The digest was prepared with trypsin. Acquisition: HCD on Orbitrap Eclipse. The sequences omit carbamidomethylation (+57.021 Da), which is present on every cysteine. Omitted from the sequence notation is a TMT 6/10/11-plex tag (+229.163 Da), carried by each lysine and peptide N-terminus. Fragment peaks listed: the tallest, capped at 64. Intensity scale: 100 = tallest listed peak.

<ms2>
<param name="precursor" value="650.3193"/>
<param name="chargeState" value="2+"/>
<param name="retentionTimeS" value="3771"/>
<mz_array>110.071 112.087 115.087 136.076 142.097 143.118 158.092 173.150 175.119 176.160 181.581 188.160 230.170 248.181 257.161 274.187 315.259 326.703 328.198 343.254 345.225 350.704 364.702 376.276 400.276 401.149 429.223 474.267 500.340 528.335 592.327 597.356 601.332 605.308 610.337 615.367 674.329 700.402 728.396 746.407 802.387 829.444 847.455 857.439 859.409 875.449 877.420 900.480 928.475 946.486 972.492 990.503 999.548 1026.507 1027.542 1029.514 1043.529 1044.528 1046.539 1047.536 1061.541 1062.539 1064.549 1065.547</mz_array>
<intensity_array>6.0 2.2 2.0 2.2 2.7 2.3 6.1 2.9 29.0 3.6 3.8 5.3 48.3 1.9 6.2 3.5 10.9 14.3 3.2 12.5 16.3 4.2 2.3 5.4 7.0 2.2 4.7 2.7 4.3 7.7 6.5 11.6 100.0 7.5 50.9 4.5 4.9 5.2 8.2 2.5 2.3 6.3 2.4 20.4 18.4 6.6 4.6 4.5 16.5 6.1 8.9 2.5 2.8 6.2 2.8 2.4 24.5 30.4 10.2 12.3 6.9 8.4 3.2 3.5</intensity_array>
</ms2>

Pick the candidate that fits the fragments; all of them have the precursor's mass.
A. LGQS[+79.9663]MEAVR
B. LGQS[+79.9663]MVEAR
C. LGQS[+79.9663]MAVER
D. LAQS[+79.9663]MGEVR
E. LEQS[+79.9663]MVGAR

Candidate A. The number of matched b and y ions is 8 for A, 6 for B, 6 for C, 3 for D and 2 for E.

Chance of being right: 99%
Peak assignments: 601.33 is precursor-H3PO4++, 230.17 is tag ion, 175.12 is y1, 857.44 is b6-H3PO4, 859.41 is y8-H3PO4, 928.48 is b7-H3PO4, 345.23 is y3, 343.25 is b1, 597.36 is b4-H3PO4, 315.26 is a1, 728.40 is b5-H3PO4, 528.34 is b3, 605.31 is y5, 400.28 is b2, 257.16 is y2-NH3, 158.09 is y1-NH3, 674.33 is y6-H3PO4, 500.34 is a3, 274.19 is y2, 328.20 is y3-NH3, 1027.54 is b8-H3PO4, 474.27 is y4, 802.39 is y7-H3PO4, 112.09 is imm R-NH3